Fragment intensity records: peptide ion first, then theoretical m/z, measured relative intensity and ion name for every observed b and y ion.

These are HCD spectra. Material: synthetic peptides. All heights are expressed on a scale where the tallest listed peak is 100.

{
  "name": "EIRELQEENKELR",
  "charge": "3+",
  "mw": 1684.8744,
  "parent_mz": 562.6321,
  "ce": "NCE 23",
  "ions": {"175.119": [11, "y1+"], "273.174": [5, "y4++"], "288.203": [100, "y2+"], "330.195": [48, "y5++"], "385.214": [8, "b6++"], "394.717": [23, "y6++"], "399.235": [5, "b3+"], "417.246": [18, "y3+"], "449.735": [7, "b7++"], "459.238": [11, "y7++"], "523.267": [7, "y8++"], "528.278": [8, "b4+"], "545.341": [8, "y4+"], "571.278": [3, "b9++"], "579.809": [15, "y9++"], "635.325": [8, "b10++"], "641.362": [15, "b5+"], "644.331": [5, "y10++"], "659.383": [28, "y5+"], "699.847": [97, "b11++"], "769.420": [13, "b6+"], "788.426": [11, "y6+"], "898.463": [15, "b7+"], "917.469": [11, "y7+"], "1027.505": [15, "b8+"], "1141.548": [5, "b9+"]}
}

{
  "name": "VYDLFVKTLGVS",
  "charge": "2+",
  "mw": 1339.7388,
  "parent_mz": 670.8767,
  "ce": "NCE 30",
  "ions": {"106.050": [16, "y1+"], "205.118": [10, "y2+"], "263.139": [41, "b2+"], "378.166": [100, "b3+"], "476.271": [9, "y5+"], "491.250": [12, "b4+"], "604.366": [34, "y6+"], "638.318": [16, "b5+"], "703.435": [37, "y7+"], "737.387": [11, "b6+"], "850.503": [42, "y8+"], "963.587": [12, "y9+"], "966.529": [6, "b8+"], "1078.614": [28, "y10+"], "1079.614": [17, "b9+"], "1136.635": [28, "b10+"], "1241.678": [5, "y11+"]}
}

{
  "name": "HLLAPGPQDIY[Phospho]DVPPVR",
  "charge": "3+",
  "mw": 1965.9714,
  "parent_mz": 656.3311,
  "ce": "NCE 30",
  "ions": {"175.119": [10, "y1+"], "234.650": [12, "y4++"], "251.150": [12, "b2+"], "364.234": [11, "b3+"], "371.240": [12, "y3+"], "435.271": [50, "b4+"], "465.246": [7, "b9++"], "468.293": [100, "y4+"], "519.755": [8, "y8++"], "567.361": [19, "y5+"], "589.346": [33, "b6+"], "682.388": [13, "y6+"], "689.824": [7, "y11++"], "766.861": [7, "y13++"], "814.457": [16, "b8+"], "925.418": [51, "y7+"], "929.484": [29, "b9+"], "1038.502": [6, "y8+"], "1042.568": [6, "b10+"], "1153.529": [13, "y9+"], "1400.625": [5, "b12+"]}
}

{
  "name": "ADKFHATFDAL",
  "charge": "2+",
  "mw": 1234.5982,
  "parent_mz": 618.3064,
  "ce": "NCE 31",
  "ions": {"132.102": [48, "y1+"], "187.071": [27, "b2+"], "203.139": [43, "y2+"], "300.150": [4, "b5++"], "315.166": [5, "b3+"], "318.166": [6, "y3+"], "335.669": [3, "b6++"], "386.193": [9, "b7++"], "459.727": [18, "b8++"], "462.235": [8, "b4+"], "465.234": [5, "y4+"], "517.241": [100, "b9++"], "525.274": [5, "y9++"], "552.759": [50, "b10++"], "566.282": [2, "y5+"], "582.788": [3, "y10++"], "599.294": [25, "b5+"], "637.319": [3, "y6+"], "670.331": [23, "b6+"], "771.378": [16, "b7+"], "774.378": [6, "y7+"], "918.447": [20, "b8+"], "921.446": [4, "y8+"], "1033.474": [33, "b9+"], "1049.542": [2, "y9+"], "1104.511": [23, "b10+"]}
}